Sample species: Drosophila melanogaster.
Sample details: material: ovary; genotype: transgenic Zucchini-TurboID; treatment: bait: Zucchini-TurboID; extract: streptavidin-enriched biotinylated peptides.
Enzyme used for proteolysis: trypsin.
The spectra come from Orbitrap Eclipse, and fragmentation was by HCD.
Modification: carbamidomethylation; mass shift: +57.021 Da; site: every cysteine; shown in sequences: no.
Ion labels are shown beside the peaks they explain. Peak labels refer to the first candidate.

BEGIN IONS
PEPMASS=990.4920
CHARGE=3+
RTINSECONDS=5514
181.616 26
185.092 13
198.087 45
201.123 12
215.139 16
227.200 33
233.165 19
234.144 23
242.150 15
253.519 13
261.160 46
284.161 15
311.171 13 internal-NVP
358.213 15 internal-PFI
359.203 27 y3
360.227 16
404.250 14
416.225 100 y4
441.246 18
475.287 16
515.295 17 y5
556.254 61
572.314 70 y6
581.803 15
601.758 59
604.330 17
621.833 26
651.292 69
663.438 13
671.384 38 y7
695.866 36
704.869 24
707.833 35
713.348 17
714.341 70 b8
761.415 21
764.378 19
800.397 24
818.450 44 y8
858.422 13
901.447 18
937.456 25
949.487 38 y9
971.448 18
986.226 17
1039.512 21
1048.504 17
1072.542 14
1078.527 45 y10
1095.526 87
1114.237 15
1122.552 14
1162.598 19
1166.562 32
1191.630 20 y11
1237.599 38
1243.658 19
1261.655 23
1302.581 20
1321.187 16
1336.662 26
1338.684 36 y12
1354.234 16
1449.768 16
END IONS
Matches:
1. ATAGEANVPFITVSGSEFLEMFVGVGPSR | probable, 90%
Chemical formula: C133H205N33O42S | Monoisotopic mass: 2968.4641 Da | Explained intensity: 30% | Backbone bonds with an ion: 11 of 28 | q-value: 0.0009 | Neutral mass: 2968.454 Da